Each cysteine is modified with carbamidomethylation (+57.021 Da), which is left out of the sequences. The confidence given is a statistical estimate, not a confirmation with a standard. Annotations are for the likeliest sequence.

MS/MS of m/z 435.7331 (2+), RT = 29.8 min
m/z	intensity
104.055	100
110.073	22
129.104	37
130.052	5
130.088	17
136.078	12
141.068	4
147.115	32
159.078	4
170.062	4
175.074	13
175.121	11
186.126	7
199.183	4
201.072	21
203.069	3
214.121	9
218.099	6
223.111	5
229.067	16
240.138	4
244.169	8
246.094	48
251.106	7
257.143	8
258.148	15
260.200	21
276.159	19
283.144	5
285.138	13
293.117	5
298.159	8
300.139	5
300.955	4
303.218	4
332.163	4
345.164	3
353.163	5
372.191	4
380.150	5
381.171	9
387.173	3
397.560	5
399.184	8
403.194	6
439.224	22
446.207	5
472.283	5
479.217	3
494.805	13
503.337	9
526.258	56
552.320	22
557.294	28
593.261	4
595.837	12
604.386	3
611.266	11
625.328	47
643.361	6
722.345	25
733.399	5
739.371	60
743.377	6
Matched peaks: 147.12 [y1], 260.20 [y2], 472.28 [y4], 733.40 [y6], 285.14 [b2], 399.18 [b3], 611.27 [b5], 129.10 [y1-H2O], 130.09 [y1-NH3], 381.17 [b3-H2O], 593.26 [b5-H2O], 257.14 [a2], 110.07 [imm. H]
Peptide matches:
#1 HFNPDLK (prob. 0.99)
Precursor mass error: +13.9 ppm; Intensity explained: 21%; Bonds covered: 5 of 6; Stretches of unproven order: P4-D5
Looks chimeric with: MNVSYEK, charge 2, m/z 435.71; its peaks: 246.09 [b2], 276.16 [y2], 345.16 [b3], 439.22 [y3], 526.26 [y4], 625.33 [y5], 739.37 [y6]

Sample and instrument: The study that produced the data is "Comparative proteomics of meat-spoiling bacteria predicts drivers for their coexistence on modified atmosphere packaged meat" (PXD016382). The sample: material: bacterial cells; medium: meat simulation medium; time: exponential growth phase. The digestion used trypsin. Spectra from Q Exactive HF-X, fragmentation method HCD.